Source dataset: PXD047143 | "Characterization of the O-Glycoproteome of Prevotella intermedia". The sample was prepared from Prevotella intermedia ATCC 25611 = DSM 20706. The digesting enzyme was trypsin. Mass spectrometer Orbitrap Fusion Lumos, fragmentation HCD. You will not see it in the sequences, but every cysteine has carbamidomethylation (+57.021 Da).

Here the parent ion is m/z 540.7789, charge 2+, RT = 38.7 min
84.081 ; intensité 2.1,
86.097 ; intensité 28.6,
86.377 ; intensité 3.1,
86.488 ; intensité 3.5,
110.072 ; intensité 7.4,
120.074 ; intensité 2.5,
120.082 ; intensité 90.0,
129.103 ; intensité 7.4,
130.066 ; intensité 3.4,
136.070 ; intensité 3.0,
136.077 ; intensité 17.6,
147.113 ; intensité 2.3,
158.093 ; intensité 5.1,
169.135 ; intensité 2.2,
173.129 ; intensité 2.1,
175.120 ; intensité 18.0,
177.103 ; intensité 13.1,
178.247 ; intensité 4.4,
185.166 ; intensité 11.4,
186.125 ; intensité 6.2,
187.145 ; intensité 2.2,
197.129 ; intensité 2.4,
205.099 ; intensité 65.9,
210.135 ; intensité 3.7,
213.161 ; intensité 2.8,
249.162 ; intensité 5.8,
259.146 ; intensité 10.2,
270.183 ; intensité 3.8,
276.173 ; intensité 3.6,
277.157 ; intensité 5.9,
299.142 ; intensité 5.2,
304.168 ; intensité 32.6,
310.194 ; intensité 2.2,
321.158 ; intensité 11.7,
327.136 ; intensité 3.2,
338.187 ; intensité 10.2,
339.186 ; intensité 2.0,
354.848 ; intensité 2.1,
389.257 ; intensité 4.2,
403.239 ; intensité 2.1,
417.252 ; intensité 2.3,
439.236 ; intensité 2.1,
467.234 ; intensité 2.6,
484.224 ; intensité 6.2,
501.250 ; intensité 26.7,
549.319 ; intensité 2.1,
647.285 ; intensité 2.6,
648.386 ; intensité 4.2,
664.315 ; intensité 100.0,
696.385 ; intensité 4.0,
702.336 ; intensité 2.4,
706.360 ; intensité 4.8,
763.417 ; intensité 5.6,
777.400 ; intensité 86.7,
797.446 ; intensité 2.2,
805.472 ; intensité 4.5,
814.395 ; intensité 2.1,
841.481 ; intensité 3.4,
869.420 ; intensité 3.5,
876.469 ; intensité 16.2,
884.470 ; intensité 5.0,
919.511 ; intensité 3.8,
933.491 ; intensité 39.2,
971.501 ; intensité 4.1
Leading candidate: FGVIYYYR
Match confidence: very strong, 99%
Runners-up: none in contention
Modifications: none; Elemental formula: C55H73N11O12; Share of listed intensity explained: 82%; Backbone bonds with an ion: 7 of 7; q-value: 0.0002; Precursor neutral mass: 1079.543 Da; Residues whose order the peaks leave open: none
Assignments:
Imm-L/I	86.097
Imm-F	120.082
Imm-Y	136.077
y1-NH3+	158.093
y1+	175.120
a2+	177.103
internal-VI-CO	185.166
b2+	205.099
internal-VI	213.161
internal-IY-CO	249.162
internal-GVI	270.183
a3+	276.173
internal-IY	277.157
internal-YY-CO	299.142
b3+	304.168
y2-NH3+	321.158
internal-YY	327.136
y2+	338.187
a4+	389.257
b4+	417.252
y3-NH3+	484.224
y3+	501.250
y4-NH3+	647.285
y4+	664.315
y5+	777.400
y6+	876.469
y7+	933.491